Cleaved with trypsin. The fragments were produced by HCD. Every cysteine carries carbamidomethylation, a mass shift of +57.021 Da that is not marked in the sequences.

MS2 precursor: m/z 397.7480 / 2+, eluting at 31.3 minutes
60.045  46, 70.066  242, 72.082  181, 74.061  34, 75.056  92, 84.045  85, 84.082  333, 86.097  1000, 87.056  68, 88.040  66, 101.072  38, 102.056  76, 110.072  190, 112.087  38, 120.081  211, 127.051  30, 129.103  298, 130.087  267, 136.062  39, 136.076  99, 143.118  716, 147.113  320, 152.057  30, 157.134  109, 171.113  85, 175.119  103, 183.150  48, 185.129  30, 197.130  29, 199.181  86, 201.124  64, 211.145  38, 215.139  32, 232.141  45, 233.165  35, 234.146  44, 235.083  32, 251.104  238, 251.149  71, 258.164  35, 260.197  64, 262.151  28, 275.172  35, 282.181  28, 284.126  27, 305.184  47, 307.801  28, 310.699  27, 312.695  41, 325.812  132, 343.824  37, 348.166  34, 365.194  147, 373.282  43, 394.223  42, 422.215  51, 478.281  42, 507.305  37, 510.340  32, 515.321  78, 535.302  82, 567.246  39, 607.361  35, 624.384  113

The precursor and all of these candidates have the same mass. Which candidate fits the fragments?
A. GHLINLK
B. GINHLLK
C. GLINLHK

B

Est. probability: 98%
Matched peaks:
K-17 immonium: 84.082
L/I immonium: 86.097
N immonium: 87.056
H immonium: 110.072
y1-18: 129.103
y1-17: 130.087
a2: 143.118
y1: 147.113
b2: 171.113
internal HL: 251.149
y2: 260.197
y5^2+: 312.695
internal INH: 365.194
y3: 373.282
a4: 394.223
b4: 422.215
internal INHL: 478.281
a5: 507.305
y4: 510.340
b5: 535.302
y5-17: 607.361
y5: 624.384